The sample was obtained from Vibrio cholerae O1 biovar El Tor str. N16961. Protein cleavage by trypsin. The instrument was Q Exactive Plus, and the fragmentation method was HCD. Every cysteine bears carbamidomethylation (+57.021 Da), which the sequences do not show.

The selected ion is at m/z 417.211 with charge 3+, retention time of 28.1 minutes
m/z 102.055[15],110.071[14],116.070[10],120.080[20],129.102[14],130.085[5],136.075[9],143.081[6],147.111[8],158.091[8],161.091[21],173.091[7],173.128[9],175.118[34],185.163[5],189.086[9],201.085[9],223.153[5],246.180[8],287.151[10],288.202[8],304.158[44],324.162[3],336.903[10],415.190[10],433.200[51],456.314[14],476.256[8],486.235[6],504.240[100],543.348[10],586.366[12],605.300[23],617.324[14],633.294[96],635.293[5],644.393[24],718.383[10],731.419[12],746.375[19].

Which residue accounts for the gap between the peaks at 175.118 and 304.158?
The peaks are 129.040 apart, matching glutamate (E) with residue mass 129.043.

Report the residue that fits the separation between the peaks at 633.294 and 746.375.
Between the peaks lies a gap of 113.081, matching leucine or isoleucine (L/I), for which the residue mass is 113.084.

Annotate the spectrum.
immonium E at 102.055, immonium F at 120.080, y1-NH3+ at 158.091, internal AE-CO at 173.091, y1+ at 175.118, internal AE at 201.085, b2-NH3+ at 287.151, y2+ at 304.158, y3-H2O+ at 415.190, y3+ at 433.200, y4-H2O+ at 486.235, y4+ at 504.240, a5+ at 605.300, y5+ at 617.324, b5+ at 633.294, a6+ at 718.383, b6+ at 746.375

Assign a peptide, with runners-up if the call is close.
FRAEELAEER, confident

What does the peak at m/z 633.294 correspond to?
That's b5+ at m/z 633.294, in other words the first 5 residues (FRAEE), charge 1+.

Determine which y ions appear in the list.
y1, y2, y3, y4 and y5.

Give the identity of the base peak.
m/z 504.240: y4+, the last 4 residues (AEER), charge 1+.